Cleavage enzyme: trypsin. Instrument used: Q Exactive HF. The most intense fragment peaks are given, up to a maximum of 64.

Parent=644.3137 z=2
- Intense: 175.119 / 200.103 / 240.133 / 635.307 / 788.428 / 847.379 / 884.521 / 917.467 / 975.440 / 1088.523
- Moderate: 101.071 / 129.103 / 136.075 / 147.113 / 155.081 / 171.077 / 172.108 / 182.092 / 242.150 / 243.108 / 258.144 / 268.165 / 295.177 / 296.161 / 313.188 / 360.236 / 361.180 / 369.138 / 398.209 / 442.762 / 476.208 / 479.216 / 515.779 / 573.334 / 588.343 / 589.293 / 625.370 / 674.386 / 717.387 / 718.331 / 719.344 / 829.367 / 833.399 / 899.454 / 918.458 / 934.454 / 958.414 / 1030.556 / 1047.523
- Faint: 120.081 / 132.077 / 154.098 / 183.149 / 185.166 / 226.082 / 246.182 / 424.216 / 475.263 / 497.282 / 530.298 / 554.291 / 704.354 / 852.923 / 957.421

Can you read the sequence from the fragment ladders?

Given a precursor m/z of 644.3137 and a charge of 2+, the neutral mass equals 1286.613 Da.

With water plus a proton (19.018) as the starting point, the y ladder from the C-terminus reads:
y1 175.119: +156.101 = R
y 361.180: +186.061 = possibly W, or A + D, or E + G (order not shown)
y 476.208: +115.028 = D
y 589.293: +113.085 = L/I
y 718.331: +129.038 = E
y 847.379: +129.048 = E
y 975.440: +128.061 = Q
y 1088.523: +113.083 = L/I
Gap between the last y ion and the whole peptide (MH+): 199.10 = possibly A + Q (order not shown)

The b ladder begins at 1.007 (a proton) and is read from the N-terminus:
b2 200.103: +199.096 = possibly A + Q (order not shown)
b3 313.188: +113.085 = L/I

From these steps alone: <gap 199.096>LQEELD<gap 186.061>R. I and L are not distinguished.

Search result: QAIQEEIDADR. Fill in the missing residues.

QA accounts for the 199.096 gap (calc. 199.096).
AD accounts for the 186.061 gap (calc. 186.064).
Total: 1286.610 Da calculated, 1286.613 Da from the precursor.

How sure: near certain
What each peak is:
101.071,a1
172.108,a2
175.119,y1
182.092,b2-H2O
200.103,b2
242.150,int(IQ)
295.177,b3-H2O
296.161,b3-NH3
313.188,b3
361.180,y3
424.216,b4-NH3
476.208,y4
479.216,y8-H2O++
589.293,y5
635.307,p-H2O++
718.331,y6
829.367,y7-H2O
847.379,y7
957.421,y8-H2O
958.414,y8-NH3
975.440,y8
1088.523,y9
Looks chimeric with: GTVIEAELDKGR (2+), giving b3 258.144, y3 360.236, y4 475.263, y5 588.343, y6 717.387, y7 788.428, y8 917.467, y9 1030.556